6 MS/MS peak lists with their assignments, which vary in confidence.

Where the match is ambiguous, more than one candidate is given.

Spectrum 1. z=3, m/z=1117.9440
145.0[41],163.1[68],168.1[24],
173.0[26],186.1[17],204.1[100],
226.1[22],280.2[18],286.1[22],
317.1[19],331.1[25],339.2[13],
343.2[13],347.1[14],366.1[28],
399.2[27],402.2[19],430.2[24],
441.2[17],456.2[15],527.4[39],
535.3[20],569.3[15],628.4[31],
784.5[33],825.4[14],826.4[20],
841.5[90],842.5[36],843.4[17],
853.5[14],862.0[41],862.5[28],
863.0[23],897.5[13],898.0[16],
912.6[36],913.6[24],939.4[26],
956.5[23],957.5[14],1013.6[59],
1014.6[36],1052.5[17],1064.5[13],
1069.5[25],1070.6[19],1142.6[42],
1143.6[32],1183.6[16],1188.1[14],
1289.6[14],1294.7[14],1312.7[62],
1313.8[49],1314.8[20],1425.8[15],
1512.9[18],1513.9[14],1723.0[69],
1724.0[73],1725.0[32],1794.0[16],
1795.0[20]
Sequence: no reliable match
Precursor neutral mass: 3350.810 Da

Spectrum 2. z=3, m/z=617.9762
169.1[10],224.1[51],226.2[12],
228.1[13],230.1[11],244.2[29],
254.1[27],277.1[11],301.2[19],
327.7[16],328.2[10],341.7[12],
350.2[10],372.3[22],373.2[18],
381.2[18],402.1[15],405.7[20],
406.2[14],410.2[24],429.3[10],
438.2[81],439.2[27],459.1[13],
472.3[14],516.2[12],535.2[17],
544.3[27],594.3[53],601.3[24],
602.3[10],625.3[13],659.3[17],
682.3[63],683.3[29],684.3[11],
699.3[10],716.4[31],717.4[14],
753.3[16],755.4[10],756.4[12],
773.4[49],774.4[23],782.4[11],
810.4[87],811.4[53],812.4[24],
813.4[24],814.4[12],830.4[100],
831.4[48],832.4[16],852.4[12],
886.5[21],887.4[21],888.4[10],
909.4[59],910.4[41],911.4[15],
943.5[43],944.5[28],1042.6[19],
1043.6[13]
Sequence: no confident match
Precursor neutral mass: 1850.907 Da

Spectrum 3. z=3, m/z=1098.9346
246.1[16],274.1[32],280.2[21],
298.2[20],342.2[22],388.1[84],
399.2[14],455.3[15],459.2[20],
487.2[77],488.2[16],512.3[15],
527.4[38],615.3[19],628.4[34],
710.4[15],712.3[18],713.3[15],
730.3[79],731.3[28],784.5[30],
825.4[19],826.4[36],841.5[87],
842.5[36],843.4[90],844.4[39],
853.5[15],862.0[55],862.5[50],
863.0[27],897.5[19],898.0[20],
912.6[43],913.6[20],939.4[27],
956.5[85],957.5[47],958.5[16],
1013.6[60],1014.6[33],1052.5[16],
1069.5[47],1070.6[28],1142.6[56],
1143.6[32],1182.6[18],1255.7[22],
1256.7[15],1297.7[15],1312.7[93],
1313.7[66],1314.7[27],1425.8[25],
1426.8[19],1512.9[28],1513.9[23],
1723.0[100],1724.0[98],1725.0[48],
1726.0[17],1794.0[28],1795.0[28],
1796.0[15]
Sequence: unknown
Precursor neutral mass: 3293.782 Da

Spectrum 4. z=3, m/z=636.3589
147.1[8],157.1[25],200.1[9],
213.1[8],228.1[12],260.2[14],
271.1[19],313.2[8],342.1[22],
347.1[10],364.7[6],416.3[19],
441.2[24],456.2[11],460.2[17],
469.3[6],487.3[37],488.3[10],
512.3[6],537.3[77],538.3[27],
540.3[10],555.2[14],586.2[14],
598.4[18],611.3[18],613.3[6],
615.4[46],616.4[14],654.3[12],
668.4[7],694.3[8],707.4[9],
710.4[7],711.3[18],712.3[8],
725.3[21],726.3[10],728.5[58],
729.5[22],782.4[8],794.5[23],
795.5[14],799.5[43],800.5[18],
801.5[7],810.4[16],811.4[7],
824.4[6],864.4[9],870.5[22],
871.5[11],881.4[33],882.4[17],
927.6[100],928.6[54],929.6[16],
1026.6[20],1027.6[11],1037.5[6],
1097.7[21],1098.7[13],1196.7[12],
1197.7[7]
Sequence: unknown
Precursor neutral mass: 1906.055 Da

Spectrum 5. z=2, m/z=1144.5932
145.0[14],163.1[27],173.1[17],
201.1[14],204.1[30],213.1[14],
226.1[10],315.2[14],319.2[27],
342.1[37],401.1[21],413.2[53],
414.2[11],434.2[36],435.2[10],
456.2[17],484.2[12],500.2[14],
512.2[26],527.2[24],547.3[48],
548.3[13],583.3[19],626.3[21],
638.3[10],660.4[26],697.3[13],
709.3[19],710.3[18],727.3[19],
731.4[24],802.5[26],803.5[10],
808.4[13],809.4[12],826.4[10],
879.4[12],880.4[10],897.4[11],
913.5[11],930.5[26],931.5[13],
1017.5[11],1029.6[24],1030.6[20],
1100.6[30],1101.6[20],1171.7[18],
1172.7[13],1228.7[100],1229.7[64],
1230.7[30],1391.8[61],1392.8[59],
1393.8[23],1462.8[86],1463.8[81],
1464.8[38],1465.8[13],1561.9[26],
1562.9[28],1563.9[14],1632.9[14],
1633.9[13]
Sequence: no confident match
Precursor neutral mass: 2287.172 Da

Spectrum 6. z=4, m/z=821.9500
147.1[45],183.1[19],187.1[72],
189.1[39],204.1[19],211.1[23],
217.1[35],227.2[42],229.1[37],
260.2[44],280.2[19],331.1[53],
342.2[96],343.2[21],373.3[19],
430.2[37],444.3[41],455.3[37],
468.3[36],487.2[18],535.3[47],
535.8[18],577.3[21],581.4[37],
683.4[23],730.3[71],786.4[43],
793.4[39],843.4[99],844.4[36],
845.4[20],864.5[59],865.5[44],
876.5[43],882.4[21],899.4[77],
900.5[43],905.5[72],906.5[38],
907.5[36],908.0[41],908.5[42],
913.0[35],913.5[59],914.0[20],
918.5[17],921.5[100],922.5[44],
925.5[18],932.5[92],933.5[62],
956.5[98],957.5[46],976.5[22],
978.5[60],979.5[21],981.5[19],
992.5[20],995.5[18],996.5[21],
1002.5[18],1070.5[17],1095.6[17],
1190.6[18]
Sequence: not identified
Precursor neutral mass: 3283.771 Da

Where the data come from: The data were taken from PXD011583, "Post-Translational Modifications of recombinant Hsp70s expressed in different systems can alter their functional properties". Conditions of this sample: extract: in-gel trypsin digest. Recorded on Q Exactive. Low-resolution MS/MS; allow 0.5 m/z on fragment masses.